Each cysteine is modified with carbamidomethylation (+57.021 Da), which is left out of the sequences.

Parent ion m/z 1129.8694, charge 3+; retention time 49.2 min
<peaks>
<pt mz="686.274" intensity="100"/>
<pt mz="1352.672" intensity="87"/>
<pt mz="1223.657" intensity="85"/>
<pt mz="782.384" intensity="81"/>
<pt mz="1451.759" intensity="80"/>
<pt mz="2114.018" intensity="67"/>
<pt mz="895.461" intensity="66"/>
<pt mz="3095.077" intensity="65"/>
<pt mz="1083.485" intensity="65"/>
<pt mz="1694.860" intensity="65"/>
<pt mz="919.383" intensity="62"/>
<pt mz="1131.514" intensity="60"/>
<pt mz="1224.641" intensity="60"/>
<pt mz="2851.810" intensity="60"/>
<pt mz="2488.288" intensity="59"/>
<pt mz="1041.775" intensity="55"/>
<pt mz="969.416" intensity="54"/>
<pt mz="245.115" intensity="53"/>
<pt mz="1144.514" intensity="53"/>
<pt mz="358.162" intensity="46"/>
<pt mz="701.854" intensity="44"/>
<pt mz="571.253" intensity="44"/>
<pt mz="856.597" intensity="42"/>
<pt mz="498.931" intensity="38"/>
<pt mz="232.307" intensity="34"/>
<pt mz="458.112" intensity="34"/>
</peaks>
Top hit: SPRDDDGHGTHTSSTAAGSVVEGASLLGYASGTAR (90%)
Mods: none; Formula: C138H219N45O55; Calculated mass: 3386.5723 Da; Precursor mass error: +4.1 ppm; Matched intensity: 43%; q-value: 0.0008; Precursor neutral mass: 3386.586 Da; Stretches of unproven order: S1-D5, G7-A17, G18-S19, G23-L26, G28-R35
Fragment matches:
782.38: y8
895.46: y9
1223.66: y13
1352.67: y14
1451.76: y15
1694.86: y18
571.25: b5
686.27: b6
919.38: b19++

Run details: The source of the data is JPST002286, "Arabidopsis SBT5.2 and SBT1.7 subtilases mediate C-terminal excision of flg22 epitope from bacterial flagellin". Recorded for this sample: organism: Arabidopsis thaliana; strain: Columbia; material: submerged culture medium; genotype: wild type; medium: B5 liquid medium with 1% sucrose; extract: Lys-C/trypsin digest. The digest was prepared with trypsin. Fragment spectra were generated by HCD and measured on Q Exactive.